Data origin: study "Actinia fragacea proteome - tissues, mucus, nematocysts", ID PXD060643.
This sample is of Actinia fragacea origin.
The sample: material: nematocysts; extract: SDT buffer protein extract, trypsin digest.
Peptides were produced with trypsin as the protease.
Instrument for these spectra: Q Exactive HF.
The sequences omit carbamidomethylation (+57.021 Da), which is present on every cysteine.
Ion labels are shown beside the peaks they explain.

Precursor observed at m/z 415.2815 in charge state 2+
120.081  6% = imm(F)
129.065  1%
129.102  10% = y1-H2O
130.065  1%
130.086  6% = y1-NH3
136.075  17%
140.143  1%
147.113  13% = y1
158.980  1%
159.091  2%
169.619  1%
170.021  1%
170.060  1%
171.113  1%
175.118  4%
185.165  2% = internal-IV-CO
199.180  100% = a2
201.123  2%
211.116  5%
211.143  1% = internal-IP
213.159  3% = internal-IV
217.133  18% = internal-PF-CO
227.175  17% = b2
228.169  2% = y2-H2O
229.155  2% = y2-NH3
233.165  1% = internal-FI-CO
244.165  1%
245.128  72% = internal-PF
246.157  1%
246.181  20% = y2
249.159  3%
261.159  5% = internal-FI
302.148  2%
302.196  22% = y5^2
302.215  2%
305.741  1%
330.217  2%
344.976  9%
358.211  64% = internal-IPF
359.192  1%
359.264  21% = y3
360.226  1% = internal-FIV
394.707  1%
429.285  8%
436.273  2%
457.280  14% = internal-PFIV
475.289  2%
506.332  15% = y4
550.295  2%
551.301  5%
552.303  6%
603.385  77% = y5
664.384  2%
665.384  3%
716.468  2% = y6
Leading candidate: IIPFIVK
ID confidence: high
Mods: none
Calculated mass: 828.5473 Da
Precursor error: +1.4 ppm
Matched intensity: 84%
Bonds covered: 6 of 6
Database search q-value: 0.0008
Residues the ladder does not order: none